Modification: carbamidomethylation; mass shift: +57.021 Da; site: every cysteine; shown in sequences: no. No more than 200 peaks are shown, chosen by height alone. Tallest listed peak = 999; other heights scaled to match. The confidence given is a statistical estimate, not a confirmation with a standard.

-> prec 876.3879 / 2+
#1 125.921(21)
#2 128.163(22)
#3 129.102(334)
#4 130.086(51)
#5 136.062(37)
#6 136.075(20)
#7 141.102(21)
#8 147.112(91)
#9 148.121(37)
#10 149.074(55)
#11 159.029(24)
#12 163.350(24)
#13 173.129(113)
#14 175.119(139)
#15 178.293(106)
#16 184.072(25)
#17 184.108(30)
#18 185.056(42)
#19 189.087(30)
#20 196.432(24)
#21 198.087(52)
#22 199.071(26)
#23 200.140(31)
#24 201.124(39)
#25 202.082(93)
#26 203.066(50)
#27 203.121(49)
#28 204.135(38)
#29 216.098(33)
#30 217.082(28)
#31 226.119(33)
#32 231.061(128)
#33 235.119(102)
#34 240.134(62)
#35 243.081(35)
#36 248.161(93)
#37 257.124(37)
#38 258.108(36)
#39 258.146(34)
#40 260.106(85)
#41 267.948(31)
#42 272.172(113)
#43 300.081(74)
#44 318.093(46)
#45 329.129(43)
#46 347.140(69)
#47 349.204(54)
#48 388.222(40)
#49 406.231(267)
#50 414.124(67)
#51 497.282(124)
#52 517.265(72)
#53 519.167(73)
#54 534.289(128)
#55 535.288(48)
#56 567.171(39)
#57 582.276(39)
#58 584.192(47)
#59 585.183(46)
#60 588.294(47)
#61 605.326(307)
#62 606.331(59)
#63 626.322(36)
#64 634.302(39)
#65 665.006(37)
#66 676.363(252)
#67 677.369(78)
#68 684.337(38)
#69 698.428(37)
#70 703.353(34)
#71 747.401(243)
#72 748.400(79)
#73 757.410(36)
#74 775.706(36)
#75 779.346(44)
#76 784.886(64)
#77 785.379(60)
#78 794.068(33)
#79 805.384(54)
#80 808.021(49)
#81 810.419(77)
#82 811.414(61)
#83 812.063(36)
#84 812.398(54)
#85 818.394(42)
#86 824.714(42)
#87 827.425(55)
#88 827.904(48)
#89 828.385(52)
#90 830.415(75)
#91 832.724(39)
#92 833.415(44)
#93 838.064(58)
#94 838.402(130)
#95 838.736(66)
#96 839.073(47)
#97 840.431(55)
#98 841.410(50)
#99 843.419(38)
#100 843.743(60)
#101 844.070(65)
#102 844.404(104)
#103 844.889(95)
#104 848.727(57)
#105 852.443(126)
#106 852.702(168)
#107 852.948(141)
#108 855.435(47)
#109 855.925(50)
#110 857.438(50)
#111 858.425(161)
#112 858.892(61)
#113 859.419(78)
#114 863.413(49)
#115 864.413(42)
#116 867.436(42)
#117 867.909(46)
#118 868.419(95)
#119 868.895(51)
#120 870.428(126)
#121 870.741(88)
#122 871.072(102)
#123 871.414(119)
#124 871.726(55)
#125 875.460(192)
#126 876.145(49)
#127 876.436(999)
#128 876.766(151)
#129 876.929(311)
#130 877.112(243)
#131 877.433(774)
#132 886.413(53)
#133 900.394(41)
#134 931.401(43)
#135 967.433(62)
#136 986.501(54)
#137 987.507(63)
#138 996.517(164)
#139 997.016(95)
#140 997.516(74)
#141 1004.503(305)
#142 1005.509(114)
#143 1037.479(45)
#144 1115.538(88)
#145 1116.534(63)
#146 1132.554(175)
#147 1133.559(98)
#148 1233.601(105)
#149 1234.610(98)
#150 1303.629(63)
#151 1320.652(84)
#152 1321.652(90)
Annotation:
- 147.112: y1+
- 248.161: y2+
- 349.204: y3+
- 406.231: y4+
- 534.289: y5+
- 605.326: y6+
- 676.363: y7+
- 747.401: y8+
- 1004.503: y10+
- 1132.554: y11+
- 1233.601: y12+
- 1320.652: y13+
- 231.061: b2+
- 318.093: b3+
- 519.167: b5+
- 129.102: y1-H2O+
- 130.086: y1-NH3+
- 388.222: y4-H2O+
- 517.265: y5-NH3+
- 588.294: y6-NH3+
- 858.425: y9-NH3+
- 986.501: y10-H2O+
- 1115.538: y11-NH3+
- 300.081: b3-H2O+
- 414.124: b4-H2O+
- 203.066: a2+
- 257.124: AQG internal
- 535.288: y5+ 13C
- 606.331: y6+ 13C
- 677.369: y7+ 13C
- 748.400: y8+ 13C
- 987.507: y10-H2O+ 13C
- 1005.509: y10+ 13C
- 1116.534: y11-NH3+ 13C
- 1133.559: y11+ 13C
- 1234.610: y12+ 13C
- 1321.652: y13+ 13C
Candidate: DDSNSTQEQAAAQGTTK
Confidence: very strong, 99%
PTMs: none
Theoretical neutral mass: 1750.7606 Da
Precursor error: +0.4 ppm
Share of listed intensity explained: 32%
Bond coverage: 14 of 16
Protein: HIRA-interacting protein 3 (Hirip3, Q8BLH7)
Protein's organism: Mus musculus
Residues the ladder does not order: E8-Q9

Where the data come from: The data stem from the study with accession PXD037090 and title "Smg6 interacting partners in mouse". Sample source (organism): Mus musculus. Proteolysis: trypsin. Run on LTQ Orbitrap Elite, fragmented with HCD.